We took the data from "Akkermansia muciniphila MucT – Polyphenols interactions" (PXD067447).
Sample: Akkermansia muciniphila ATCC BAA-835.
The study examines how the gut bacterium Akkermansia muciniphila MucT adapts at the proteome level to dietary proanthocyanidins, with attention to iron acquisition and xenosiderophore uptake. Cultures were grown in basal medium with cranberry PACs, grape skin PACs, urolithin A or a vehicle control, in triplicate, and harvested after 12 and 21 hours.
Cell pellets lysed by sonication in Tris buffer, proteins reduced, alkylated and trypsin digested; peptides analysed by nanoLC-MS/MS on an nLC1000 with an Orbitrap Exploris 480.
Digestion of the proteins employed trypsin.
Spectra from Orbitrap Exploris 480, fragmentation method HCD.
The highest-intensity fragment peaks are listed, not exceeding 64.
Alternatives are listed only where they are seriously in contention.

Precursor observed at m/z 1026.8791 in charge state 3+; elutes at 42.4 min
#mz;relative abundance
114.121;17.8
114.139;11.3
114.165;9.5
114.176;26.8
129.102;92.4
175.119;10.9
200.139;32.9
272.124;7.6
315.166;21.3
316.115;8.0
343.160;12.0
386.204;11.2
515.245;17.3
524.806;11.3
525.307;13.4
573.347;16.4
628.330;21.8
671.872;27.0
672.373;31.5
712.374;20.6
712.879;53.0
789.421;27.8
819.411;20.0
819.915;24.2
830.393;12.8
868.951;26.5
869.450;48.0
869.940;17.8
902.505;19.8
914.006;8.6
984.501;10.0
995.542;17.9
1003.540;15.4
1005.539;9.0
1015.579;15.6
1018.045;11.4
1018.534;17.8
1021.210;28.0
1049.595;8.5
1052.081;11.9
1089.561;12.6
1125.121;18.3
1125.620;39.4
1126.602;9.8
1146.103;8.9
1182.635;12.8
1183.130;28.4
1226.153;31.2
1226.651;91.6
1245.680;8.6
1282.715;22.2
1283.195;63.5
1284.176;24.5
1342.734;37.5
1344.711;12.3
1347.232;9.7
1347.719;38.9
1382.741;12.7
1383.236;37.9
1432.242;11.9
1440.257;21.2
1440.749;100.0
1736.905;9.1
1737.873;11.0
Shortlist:
  AKDAELSDFIYRVEVPTELISEVRNGK | 99%
Modified residues: none
Molecular formula: C136H220N36O45
Intensity explained: 51%
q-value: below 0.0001
Source protein: Transcription termination/antitermination protein NusG (nusG, B2UQY7)
Residues: 32-58
Protein's organism: Akkermansia muciniphila
Observed mass: 3077.615 Da
Peak identities: 129.102: y1-H2O | 200.139: b2 | 315.166: b3 | 316.115: internal DAE | 386.204: b4 | 515.245: b5 | 573.347: y5 | 628.330: b6 | 671.872: y12++ | 672.373: y12++ M+1 | 789.421: y7 | 819.411: b14++ | 819.915: b14++ M+1 | 830.393: b8 | 868.951: b15++ | 869.450: b15++ M+1 | 902.505: y8 | 1015.579: y9 | 1021.210: precursor-NH3+++ | 1125.121: y19++ | 1125.620: y19++ M+1 | 1182.635: y20++ | 1183.130: y20++ M+1 | 1226.153: y21++ | 1245.680: y11 | 1342.734: y12 | 1347.232: y23++ | 1382.741: y24++ | 1383.236: y24++ M+1 | 1440.257: y25++ | 1736.905: b15